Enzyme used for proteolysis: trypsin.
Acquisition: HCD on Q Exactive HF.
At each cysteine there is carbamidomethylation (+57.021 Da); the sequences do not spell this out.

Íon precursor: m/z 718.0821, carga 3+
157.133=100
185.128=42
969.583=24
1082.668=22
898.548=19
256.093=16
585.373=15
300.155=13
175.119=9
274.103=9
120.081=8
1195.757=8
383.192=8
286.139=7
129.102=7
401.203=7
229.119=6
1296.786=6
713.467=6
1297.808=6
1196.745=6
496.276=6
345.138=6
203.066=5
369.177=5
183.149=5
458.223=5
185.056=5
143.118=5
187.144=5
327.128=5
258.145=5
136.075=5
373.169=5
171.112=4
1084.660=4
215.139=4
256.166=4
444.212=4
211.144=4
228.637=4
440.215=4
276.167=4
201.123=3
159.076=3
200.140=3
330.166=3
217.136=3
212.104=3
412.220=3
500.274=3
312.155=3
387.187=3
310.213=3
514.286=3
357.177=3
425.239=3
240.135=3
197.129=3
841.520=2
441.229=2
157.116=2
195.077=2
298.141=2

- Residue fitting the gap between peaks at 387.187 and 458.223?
  Delta = 71.036; match: alanine (A) (residue mass 71.037).

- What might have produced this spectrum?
  ALDSAVADLTIIAGQKPVLTR (prob. 99%)

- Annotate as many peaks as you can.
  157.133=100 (a2)
185.128=42 (b2)
969.583=24 (y9)
1082.668=22 (y10)
898.548=19 (y8)
256.093=16 (int(DSA-H2O))
585.373=15 (y5)
300.155=13 (b3)
175.119=9 (y1)
274.103=9 (int(DSA))
120.081=8 (n/a)
1195.757=8 (y11)
383.192=8 (n/a)
286.139=7 (int(VAD))
129.102=7 (n/a)
401.203=7 (int(ADLT))
229.119=6 (int(LD))
1296.786=6 (n/a)
713.467=6 (y6)
1297.808=6 (n/a)
1196.745=6 (n/a)
496.276=6 (n/a)
345.138=6 (n/a)
203.066=5 (int(DS))
369.177=5 (b4-H2O)
183.149=5 (n/a)
458.223=5 (b5)
185.056=5 (int(DS-H2O))
143.118=5 (int(AV-CO))
187.144=5 (int(LT-CO))
327.128=5 (n/a)
258.145=5 (int(SAV))
136.075=5 (n/a)
373.169=5 (int(DSAV))
171.112=4 (int(AV))
1084.660=4 (n/a)
215.139=4 (int(LT))
256.166=4 (n/a)
444.212=4 (n/a)
211.144=4 (n/a)
228.637=4 (n/a)
440.215=4 (b5-H2O)
276.167=4 (y2)
201.123=3 (int(LD-CO))
159.076=3 (int(SA))
200.140=3 (n/a)
330.166=3 (int(DLT))
217.136=3 (n/a)
212.104=3 (n/a)
412.220=3 (n/a)
500.274=3 (n/a)
312.155=3 (int(DLT-H2O))
387.187=3 (b4)
310.213=3 (int(PVL))
514.286=3 (n/a)
357.177=3 (int(AVAD))
425.239=3 (n/a)
240.135=3 (int(SAV-H2O))
197.129=3 (int(PV))
841.520=2 (y7)
441.229=2 (n/a)
157.116=2 (n/a)
195.077=2 (n/a)
298.141=2 (n/a)

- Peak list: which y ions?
  y1, y2, y5, y6, y7, y8, y9, y10 and y11.

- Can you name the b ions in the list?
  b2, b3, b4 and b5.

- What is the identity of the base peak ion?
  The ion observed at m/z 157.133 is a2. It represents the first 2 residues (AL), charge 1+, minus CO.